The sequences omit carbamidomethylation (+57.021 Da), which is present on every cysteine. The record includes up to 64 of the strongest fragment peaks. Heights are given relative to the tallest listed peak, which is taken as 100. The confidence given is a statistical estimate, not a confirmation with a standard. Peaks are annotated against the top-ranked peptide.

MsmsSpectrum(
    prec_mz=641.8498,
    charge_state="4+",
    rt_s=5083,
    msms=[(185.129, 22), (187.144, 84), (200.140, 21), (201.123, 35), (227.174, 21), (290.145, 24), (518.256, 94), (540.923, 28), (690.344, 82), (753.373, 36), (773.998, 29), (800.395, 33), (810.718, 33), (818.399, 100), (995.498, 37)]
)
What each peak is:
mz,ion
290.15,y(2)
690.34,y(6)
818.40,y(8)
185.13,b(2)
518.26,b(5)
800.40,y(8)-H2O
227.17,internal-LI
Possible identities: {"LADAFQYIEKDLILLGATAVEDR": "60%"}
Measured neutral mass: 2563.370 Da

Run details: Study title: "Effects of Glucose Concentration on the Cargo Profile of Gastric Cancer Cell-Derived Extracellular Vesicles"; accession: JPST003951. organism=Mus musculus. The sample: strain: GAN-KP gastric cancer cells; material: extracellular vesicles from conditioned medium. The proteins were cleaved with trypsin. The measurements were made on Q Exactive.